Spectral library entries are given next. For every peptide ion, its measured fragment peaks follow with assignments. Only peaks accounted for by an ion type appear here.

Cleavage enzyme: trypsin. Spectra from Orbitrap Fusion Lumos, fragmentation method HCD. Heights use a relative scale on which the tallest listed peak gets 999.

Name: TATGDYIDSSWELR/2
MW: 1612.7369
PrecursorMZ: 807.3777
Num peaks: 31
136.076 60 imm. Y
145.098 215 a2
159.077 39 TG internal
173.093 260 b2
175.120 92 y1
229.120 31 ID internal
256.131 30 b3-H2O
274.104 220 TGD internal
274.141 105 b3
288.203 103 y2
313.152 52 b4-H2O
417.245 70 y3
428.180 147 b5-H2O
437.168 102 TGDY internal
446.189 84 b5
591.242 117 b6-H2O
603.332 89 y4
609.256 68 b6
690.358 120 y5
704.328 63 b7-H2O
712.331 52 y12-H2O++
721.338 61 y12++
721.838 70 y12++ isotope
777.393 330 y6
798.372 158 prec-H2O++
892.420 999 y7
1005.505 689 y8
1168.568 458 y9
1283.603 168 y10
1340.620 403 y11
1441.657 253 y12
Estimated probability: 99%

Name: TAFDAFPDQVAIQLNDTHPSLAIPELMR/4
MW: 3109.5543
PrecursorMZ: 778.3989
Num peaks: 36
120.080 184 imm. F
145.097 255 a2
173.092 248 b2
175.119 77 y1
211.143 89 IP internal
213.089 100 PD internal
242.151 106 IQ internal
323.174 167 y5++
334.141 149 AFD internal
341.147 396 PDQ internal
435.188 82 b4
440.214 151 PDQV internal
488.215 189 b5-H2O
506.224 240 b5
511.253 180 PDQVA internal
635.286 191 b6-H2O
645.340 593 y5
653.295 303 b6
682.867 116 y12++
758.426 100 y6
797.413 618 y14++
820.095 306 y22+++
829.463 130 y7
853.952 948 y15++
869.125 197 y23+++
908.972 257 y16-H2O++
909.474 733 y16-NH3++
917.979 938 y16++
974.523 999 y17++
993.429 477 b9
1010.042 926 y18++
1059.577 275 y19++
1092.508 219 b10
1126.633 950 y10
1163.540 240 b11
1263.696 137 y11
Estimated probability: 99%